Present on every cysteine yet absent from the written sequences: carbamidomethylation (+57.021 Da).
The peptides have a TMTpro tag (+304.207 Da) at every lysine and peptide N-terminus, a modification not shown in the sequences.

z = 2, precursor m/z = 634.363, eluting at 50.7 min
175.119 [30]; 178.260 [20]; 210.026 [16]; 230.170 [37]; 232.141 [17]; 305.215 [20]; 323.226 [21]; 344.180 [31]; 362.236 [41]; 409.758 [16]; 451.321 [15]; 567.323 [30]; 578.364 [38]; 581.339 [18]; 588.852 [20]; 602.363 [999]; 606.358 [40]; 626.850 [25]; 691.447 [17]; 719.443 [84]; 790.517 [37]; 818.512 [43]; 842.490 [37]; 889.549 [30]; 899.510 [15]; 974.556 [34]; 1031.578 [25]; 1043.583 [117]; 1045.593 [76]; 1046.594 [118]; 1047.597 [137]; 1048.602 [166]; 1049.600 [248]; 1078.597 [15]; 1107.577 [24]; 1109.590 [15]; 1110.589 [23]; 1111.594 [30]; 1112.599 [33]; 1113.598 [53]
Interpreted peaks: y1 at 175.119; y2 at 232.141; cleaved tag at 305.215; b1 at 362.236; a3 at 578.364; parent-CH4SO²⁺ at 602.363; b3 at 606.358; a4 at 691.447; b4 at 719.443; a5 at 790.517; b5 at 818.512; y8-CH4SO at 842.490; b6 at 889.549
Putative IDs:
- GPFLVAM(+15.99)GR (0.90)
Mods: oxidation on M7 | Elemental formula: C51[13C]7H95N13[15N]2O14S | Intensity explained: 51% | Bond coverage: 7 of 8 | Source protein: LIM domain-binding protein 3 (Ldb3, Q9JKS4) | Observed mass: 1266.711 Da | Residues the ladder does not order: P2-F3

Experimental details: The origin of the sample is Mus musculus. Digestion of the proteins employed trypsin. How were the spectra acquired? On Orbitrap Fusion Lumos, using HCD.